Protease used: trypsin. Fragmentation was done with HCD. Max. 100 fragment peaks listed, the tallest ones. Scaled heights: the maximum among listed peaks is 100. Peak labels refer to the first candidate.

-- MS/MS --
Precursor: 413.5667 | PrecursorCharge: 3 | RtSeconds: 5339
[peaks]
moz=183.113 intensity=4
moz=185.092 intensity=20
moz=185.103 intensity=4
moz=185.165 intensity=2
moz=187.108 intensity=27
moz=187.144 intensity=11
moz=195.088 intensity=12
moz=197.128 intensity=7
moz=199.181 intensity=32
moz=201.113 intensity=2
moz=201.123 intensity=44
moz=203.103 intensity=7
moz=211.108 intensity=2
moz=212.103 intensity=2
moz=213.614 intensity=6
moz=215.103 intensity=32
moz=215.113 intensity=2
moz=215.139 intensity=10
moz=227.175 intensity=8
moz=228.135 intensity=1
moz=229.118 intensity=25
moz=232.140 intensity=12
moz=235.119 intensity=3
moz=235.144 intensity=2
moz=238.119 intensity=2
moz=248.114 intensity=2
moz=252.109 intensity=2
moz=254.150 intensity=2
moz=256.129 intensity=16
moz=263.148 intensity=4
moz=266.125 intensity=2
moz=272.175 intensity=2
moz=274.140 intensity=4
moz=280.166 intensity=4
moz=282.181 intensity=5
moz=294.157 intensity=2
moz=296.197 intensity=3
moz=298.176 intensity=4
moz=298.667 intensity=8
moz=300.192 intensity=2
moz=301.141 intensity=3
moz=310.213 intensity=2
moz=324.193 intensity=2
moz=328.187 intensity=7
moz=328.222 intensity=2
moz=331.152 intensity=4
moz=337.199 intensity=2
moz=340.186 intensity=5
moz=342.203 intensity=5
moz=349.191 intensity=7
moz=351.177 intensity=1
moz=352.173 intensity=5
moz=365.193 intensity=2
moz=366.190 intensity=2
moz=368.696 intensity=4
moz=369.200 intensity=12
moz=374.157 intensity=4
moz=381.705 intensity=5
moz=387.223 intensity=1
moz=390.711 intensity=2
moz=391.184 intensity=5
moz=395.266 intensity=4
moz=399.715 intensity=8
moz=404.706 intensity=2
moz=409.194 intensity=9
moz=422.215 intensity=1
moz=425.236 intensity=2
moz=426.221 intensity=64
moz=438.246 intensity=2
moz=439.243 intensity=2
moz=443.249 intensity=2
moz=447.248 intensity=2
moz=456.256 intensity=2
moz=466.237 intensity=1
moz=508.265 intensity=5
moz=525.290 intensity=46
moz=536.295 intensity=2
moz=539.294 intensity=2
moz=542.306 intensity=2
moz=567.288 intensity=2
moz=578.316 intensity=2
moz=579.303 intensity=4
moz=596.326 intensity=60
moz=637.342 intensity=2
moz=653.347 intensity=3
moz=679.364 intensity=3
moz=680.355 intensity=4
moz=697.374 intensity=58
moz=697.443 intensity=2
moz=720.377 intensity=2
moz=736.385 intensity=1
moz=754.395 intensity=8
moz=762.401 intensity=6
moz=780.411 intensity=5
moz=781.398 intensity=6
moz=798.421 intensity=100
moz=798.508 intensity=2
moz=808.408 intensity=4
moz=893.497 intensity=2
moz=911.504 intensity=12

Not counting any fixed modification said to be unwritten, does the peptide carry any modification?
No, there is none to report.

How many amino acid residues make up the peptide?
A total of 12 residues.

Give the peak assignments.
798.421 (y8+) | 426.221 (y4+) | 596.326 (y6+) | 697.374 (y7+) | 525.290 (y5+) | 201.123 (internal DL-CO) | 215.103 (b2+) | 199.181 (internal LI-CO) | 187.108 (a2+) | 229.118 (internal DL) | 185.092 (internal TT-H2O) | 256.129 (internal TTA-H2O) | 369.200 (y3+) | 911.504 (y9+) | 232.140 (y2+) | 195.088 (internal GH) | 187.144 (internal IT-CO) | 215.139 (internal IT) | 409.194 (y4-NH3+) | 227.175 (internal LI) | 298.667 (y6++) | 399.715 (y8++) | 203.103 (internal TT) | 328.187 (b3+) | 197.128 (internal IT-H2O) | 349.191 (y7++) | 213.614 (y4++) | 781.398 (y8-NH3+) | 340.186 (y7-H2O++) | 352.173 (y3-NH3+) | 780.411 (y8-H2O+) | 342.203 (y10+++) | 508.265 (y5-NH3+) | 579.303 (y6-NH3+) | 263.148 (y5++) | 274.140 (internal TTA) | 185.103 (y3++) | 679.364 (y7-H2O+) | 310.213 (internal LIT-H2O) | 328.222 (internal LIT) | 300.192 (a3+) | 456.256 (y9++) | 294.157 (internal VGH) | 893.497 (y9-H2O+) | 443.249 (internal DLIT) | 390.711 (y8-H2O++) | 252.109 (internal GHG) | 215.113 (y2-NH3+) | 365.193 (internal AVGH) | 447.248 (y9-H2O++) | 351.177 (internal VGHG) | 387.223 (internal ITTA) | 228.135 (internal AVG)

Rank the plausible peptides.
VDLITTAVGHGR
Assignment confidence: almost certain, 99%